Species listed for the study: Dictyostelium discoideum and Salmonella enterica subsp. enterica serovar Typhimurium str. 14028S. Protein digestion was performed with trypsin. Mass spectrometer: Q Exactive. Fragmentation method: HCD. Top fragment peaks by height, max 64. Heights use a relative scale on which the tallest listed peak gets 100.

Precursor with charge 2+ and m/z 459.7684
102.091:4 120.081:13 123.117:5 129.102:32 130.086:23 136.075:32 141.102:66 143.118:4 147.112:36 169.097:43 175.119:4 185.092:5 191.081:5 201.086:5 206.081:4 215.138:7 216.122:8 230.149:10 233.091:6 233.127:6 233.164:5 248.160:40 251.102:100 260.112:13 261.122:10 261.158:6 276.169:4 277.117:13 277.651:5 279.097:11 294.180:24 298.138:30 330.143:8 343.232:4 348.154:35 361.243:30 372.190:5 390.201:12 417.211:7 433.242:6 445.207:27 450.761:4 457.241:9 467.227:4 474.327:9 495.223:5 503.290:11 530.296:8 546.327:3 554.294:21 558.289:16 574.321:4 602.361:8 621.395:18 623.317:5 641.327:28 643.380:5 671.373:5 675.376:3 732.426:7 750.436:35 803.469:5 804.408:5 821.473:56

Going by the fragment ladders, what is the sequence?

The precursor at m/z 459.7684 with charge 2+ has a neutral mass of 917.522 Da.

y series, reading in from the C-terminus, initial value water plus a proton (19.018):
y1 147.112: +128.094 = K
y2 248.160: +101.048 = T
y3 361.243: +113.083 = L/I
y4 474.327: +113.084 = L/I
y5 621.395: +147.068 = F
y6 750.436: +129.041 = E
y7 821.473: +71.037 = A
Beyond the last y ion, up to the whole peptide (MH+): 97.06 = P

b ions: N-terminus first, starting mass one proton (1.007):
b2 169.097: +168.090 = possibly A + P
b3 298.138: +129.041 = E
b4 445.207: +147.069 = F
b5 558.289: +113.082 = L/I
b6 671.373: +113.084 = L/I
The last b ion falls 229.15 short of MH+ minus water, which corresponds to possibly K + T

Matched peptide: PAEFILTK. Calculated mass: 917.522 Da. Caveat: nothing in these steps tells L from I.

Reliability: 0.99
Interpreted peaks: {"imm(F)": 120.081, "y1-H2O+": 129.102, "y1-NH3+": 130.086, "a2+": 141.102, "y1+": 147.112, "b2+": 169.097, "internal AE": 201.086, "internal LT": 215.138, "y2-H2O+": 230.149, "internal FI-CO": 233.164, "y2+": 248.160, "internal FI": 261.158, "internal EF": 277.117, "b3+": 298.138, "internal AEF-H2O": 330.143, "y3-H2O+": 343.232, "internal AEF": 348.154, "y3+": 361.243, "internal EFI-H2O": 372.190, "internal EFI": 390.201, "a4+": 417.211, "b4+": 445.207, "p-H2O++": 450.761, "y4+": 474.327, "a5+": 530.296, "b5+": 558.289, "y5+": 621.395, "a6+": 643.380, "b6+": 671.373, "y6-H2O+": 732.426, "y6+": 750.436, "y7-H2O+": 803.469, "y7+": 821.473}